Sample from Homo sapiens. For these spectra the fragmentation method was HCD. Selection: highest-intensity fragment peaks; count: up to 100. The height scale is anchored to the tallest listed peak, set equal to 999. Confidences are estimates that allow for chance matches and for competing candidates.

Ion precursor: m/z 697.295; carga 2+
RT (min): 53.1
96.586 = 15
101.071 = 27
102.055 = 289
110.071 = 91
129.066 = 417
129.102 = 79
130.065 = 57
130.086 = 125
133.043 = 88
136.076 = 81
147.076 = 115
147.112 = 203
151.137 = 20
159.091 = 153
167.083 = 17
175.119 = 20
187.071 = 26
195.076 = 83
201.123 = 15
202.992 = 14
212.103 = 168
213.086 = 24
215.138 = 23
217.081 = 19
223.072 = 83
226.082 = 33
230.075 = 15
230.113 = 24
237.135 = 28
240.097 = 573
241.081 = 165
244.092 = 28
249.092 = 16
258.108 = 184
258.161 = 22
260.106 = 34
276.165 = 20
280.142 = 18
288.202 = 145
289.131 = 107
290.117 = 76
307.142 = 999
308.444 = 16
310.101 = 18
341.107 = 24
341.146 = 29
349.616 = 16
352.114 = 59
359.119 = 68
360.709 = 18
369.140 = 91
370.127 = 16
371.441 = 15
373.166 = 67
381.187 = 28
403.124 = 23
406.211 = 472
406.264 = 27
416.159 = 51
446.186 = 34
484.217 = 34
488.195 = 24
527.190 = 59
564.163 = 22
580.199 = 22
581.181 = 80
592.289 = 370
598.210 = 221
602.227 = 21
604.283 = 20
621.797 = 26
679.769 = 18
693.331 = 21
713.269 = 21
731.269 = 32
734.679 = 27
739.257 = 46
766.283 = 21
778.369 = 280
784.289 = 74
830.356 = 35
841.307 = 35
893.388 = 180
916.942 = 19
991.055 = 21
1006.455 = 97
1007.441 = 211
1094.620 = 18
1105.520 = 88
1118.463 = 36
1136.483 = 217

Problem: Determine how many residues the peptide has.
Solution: 10 residues.

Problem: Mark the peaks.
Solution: y1 at 147.112; y2 at 307.142; y3 at 406.211; y4 at 592.289; y5 at 778.369; y6 at 893.388; y7 at 1007.441; y8 at 1136.483; b2 at 258.108; y1-H2O at 129.102; y1-NH3 at 130.086; y2-H2O at 289.131; y2-NH3 at 290.117; y8-H2O at 1118.463; b2-H2O at 240.097; b2-NH3 at 241.081; b3-H2O at 369.140; b3-NH3 at 370.127; b5-H2O at 598.210; b6-H2O at 784.289; a1 at 102.055; a2 at 230.113; EN-H2O internal at 226.082; ND internal at 230.075; EN internal at 244.092; VC(cam) internal at 260.106; END-H2O internal at 341.107; END internal at 359.119; WW internal at 373.166; NDW internal at 416.159; WVC(cam) internal at 446.186; DWW internal at 488.195; imm. Q at 101.071; imm. C(cam) at 133.043; imm. W at 159.091

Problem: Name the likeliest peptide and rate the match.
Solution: EQENDWWVC(cam)K
Probability: 99%

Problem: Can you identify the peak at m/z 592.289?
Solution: m/z 592.289 is assigned as y4, that is, the last 4 residues (WVCK), charge 1+.